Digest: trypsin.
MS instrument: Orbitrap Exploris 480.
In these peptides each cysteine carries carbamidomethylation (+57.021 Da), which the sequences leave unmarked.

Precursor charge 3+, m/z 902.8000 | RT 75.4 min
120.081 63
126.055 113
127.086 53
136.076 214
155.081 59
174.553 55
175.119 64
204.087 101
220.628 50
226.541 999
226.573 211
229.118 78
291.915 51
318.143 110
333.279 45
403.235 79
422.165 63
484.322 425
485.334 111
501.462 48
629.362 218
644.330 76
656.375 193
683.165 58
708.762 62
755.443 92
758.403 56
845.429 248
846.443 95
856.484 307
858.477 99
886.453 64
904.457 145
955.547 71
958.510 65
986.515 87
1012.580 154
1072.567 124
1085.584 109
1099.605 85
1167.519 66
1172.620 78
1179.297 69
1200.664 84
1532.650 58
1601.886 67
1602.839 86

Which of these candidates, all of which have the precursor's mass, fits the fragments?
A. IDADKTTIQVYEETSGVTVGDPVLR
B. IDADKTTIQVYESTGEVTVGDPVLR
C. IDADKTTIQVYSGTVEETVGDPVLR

Answer: A (IDADKTTIQVYEETSGVTVGDPVLR). Totals of matched b and y ions: 13 for A, 10 for B and 9 for C.

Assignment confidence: 0.99
Explained peaks:
136.08 imm(Y)
175.12 y1
229.12 b2
484.32 y4
644.33 b6
656.38 y6
755.44 y7
856.48 y8
955.55 y9
986.52 b9
1012.58 y10
1085.58 b10
1099.61 y11
1200.66 y12